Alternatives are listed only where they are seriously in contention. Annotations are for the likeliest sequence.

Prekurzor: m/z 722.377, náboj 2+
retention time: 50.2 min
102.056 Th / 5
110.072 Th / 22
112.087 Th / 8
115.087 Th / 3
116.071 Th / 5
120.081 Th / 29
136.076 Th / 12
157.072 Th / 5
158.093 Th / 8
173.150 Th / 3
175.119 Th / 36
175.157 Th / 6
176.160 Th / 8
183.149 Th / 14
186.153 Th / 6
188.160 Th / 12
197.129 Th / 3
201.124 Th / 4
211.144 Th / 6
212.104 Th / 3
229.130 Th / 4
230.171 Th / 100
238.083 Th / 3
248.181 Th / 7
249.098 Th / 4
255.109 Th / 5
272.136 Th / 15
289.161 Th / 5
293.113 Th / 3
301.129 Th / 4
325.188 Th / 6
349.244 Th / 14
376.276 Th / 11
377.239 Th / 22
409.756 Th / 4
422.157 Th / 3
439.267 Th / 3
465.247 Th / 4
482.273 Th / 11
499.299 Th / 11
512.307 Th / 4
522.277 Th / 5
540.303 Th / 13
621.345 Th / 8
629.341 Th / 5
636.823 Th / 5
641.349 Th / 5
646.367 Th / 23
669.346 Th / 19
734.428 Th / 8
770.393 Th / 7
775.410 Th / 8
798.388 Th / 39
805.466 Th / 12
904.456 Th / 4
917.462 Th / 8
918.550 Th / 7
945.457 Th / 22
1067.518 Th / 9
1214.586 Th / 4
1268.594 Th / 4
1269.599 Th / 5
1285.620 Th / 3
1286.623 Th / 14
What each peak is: y1 +R (175.119) | y2 +N (289.161) | y4 +PI (499.299) | y5 +F (646.367) | y6 +E (775.410) | y7 +E (904.456) | y8 +Y (1067.518) | b1 +[+229.1629]-F (377.239) | b2 +Y (540.303) | b3 +E (669.346) | b4 +E (798.388) | b5 +F (945.457) | y1-NH3 (158.093) | y2-NH3 (272.136) | y4-NH3 (482.273) | y5-NH3 (629.341) | a1 (349.244) | a2 (512.307) | a3 (641.349) | a4 (770.393) | a5 (917.462) | int. PI-CO (183.149) | int. PI (211.144) | int. YE (293.113) | int. PIN (325.188) | int. YEE (422.157) | imm. E (102.056) | imm. R-NH3 (112.087) | imm. F (120.081) | imm. Y (136.076) | intact tag (230.171)
Leading candidate: [+229.1629]-FYEEFPINR 99%
Elemental formula: C66[13C]4H99N14[15N]O18; Monoisotopic mass: 1442.7397 Da; Protein match: N-acetylgalactosamine-6-sulfatase (Galns, Q571E4); Residues: 187-195; Neutral mass: 1442.739 Da

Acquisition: This sample is of Mus musculus origin. The protease here was trypsin. The mass spectrometer used was Q Exactive, with HCD as the fragmentation method.